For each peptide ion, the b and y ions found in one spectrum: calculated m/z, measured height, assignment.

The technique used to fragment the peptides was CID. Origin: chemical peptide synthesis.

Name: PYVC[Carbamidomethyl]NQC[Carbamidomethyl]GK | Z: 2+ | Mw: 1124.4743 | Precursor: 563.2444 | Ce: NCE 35
• 204.134 3 "y2"
• 246.615 1 "y4 2+"
• 261.123 43 "b2"
• 360.192 15 "b3"
• 364.165 10 "y3"
• 383.652 1 "y6 2+"
• 433.186 3 "y7 2+"
• 492.223 7 "y4"
• 514.718 7 "y8 2+"
• 520.222 8 "b4"
• 606.266 17 "y5"
• 634.265 2 "b5"
• 762.324 3 "b6"
• 766.297 70 "y6"
• 865.365 100 "y7"
• 922.355 3 "b7"
• 979.376 1 "b8"
• 1028.429 16 "y8"
END

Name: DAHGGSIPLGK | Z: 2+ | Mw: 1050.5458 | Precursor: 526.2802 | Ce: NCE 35
• 187.071 1 "b2"
• 204.134 4 "y2"
• 219.590 1 "b5 2+"
• 263.106 1 "b6 2+"
• 264.181 1 "y5 2+"
• 307.697 1 "y6 2+"
• 317.218 1 "y3"
• 324.130 14 "b3"
• 336.208 1 "y7 2+"
• 368.175 1 "b8 2+"
• 381.152 5 "b4"
• 414.271 23 "y4"
• 424.717 3 "b9 2+"
• 433.248 100 "y9 2+"
• 438.173 2 "b5"
• 453.227 1 "b10 2+"
• 468.767 20 "y10 2+"
• 614.387 2 "y6"
• 638.289 8 "b7"
• 671.409 11 "y7"
• 728.430 44 "y8"
• 735.342 1 "b8"
• 848.426 6 "b9"
• 865.489 1 "y9"
• 905.448 4 "b10"
END

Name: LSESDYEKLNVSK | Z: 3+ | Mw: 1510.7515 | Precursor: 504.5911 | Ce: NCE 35
• 147.113 1 "y1"
• 167.110 1 "y3 2+"
• 201.123 8 "b2"
• 224.132 1 "y4 2+"
• 234.145 1 "y2"
• 280.674 1 "y5 2+"
• 330.166 1 "b3"
• 333.213 1 "y3"
• 344.721 1 "y6 2+"
• 409.243 1 "y7 2+"
• 417.198 1 "b4"
• 447.256 1 "y4"
• 476.717 2 "b8 2+"
• 490.774 8 "y8 2+"
• 532.225 2 "b5"
• 533.259 1 "b9 2+"
• 548.288 3 "y9 2+"
• 560.340 1 "y5"
• 590.280 1 "b10 2+"
• 591.804 33 "y10 2+"
• 639.814 1 "b11 2+"
• 656.325 56 "y11 2+"
• 683.330 1 "b12 2+"
• 688.435 1 "y6"
• 695.288 1 "b6"
• 699.841 100 "y12 2+"
• 817.478 1 "y7"
• 824.331 1 "b7"
• 952.426 1 "b8"
• 980.541 1 "y8"
• 1065.510 1 "b9"
• 1095.568 1 "y9"
• 1179.553 1 "b10"
• 1182.600 1 "y10"
END

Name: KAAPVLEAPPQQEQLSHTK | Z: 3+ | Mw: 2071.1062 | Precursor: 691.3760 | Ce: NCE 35
• 200.139 1 "b2"
• 234.152 1 "b5 2+"
• 248.160 2 "y2"
• 271.176 3 "b3"
• 293.171 1 "y5 2+"
• 355.216 2 "b7 2+"
• 357.201 1 "y6 2+"
• 368.229 2 "b4"
• 385.219 2 "y3"
• 390.734 1 "b8 2+"
• 439.261 4 "b9 2+"
• 467.298 5 "b5"
• 472.251 9 "y4"
• 485.751 2 "y8 2+"
• 487.787 1 "b10 2+"
• 551.816 2 "b11 2+"
• 580.382 10 "b6"
• 585.336 7 "y5"
• 598.307 6 "y10 2+"
• 615.846 7 "b12 2+"
• 646.833 100 "y11 2+"
• 680.367 9 "b13 2+"
• 682.352 38 "y12 2+"
• 709.424 14 "b7"
• 713.394 7 "y6"
• 744.396 4 "b14 2+"
• 746.873 6 "y13 2+"
• 780.461 48 "b8"
• 800.938 7 "b15 2+"
• 803.415 6 "y14 2+"
• 842.437 10 "y7"
• 844.454 4 "b16 2+"
• 852.949 2 "y15 2+"
• 877.514 4 "b9"
• 901.476 44 "y16 2+"
• 912.984 9 "b17 2+"
• 936.994 15 "y17 2+"
• 970.495 8 "y8"
• 972.513 25 "y18 2+"
• 974.567 1 "b10"
• 1098.554 2 "y9"
• 1102.625 3 "b11"
• 1195.607 8 "y10"
• 1230.684 1 "b12"
• 1292.659 11 "y11"
• 1359.727 1 "b13"
• 1363.696 1 "y12"
• 1492.739 1 "y13"
• 1600.869 1 "b15"
• 1605.823 1 "y14"
• 1687.901 1 "b16"
• 1704.891 1 "y15"
END

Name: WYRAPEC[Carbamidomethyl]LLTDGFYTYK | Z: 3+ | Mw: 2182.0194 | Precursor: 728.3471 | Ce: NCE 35
• 289.148 1 "b4 2+"
• 310.176 4 "y2"
• 350.150 2 "b2"
• 361.181 1 "y5 2+"
• 402.195 3 "b6 2+"
• 411.224 9 "y3"
• 447.206 2 "y7 2+"
• 482.211 10 "b7 2+"
• 497.729 3 "y8 2+"
• 506.251 8 "b3"
• 538.753 38 "b8 2+"
• 554.271 11 "y9 2+"
• 574.287 21 "y4"
• 577.288 4 "b4"
• 595.295 100 "b9 2+"
• 610.814 4 "y10 2+"
• 645.819 49 "b10 2+"
• 674.341 5 "b5"
• 690.829 51 "y11 2+"
• 703.332 42 "b11 2+"
• 721.356 10 "y5"
• 755.350 1 "y12 2+"
• 778.377 36 "y6"
• 803.383 9 "b6"
• 805.377 20 "b13 2+"
• 839.395 9 "y14 2+"
• 886.909 9 "b14 2+"
• 893.404 45 "y7"
• 917.446 12 "y15 2+"
• 937.433 11 "b15 2+"
• 963.414 10 "b7"
• 994.452 86 "y8"
• 998.977 3 "y16 2+"
• 1018.964 7 "b16 2+"
• 1076.498 15 "b8"
• 1107.536 21 "y9"
• 1189.582 5 "b9"
• 1220.620 3 "y10"
• 1290.630 1 "b10"
• 1380.650 1 "y11"
• 1405.657 1 "b11"
• 1462.678 1 "b12"
• 1509.693 1 "y12"
• 1609.747 1 "b13"
END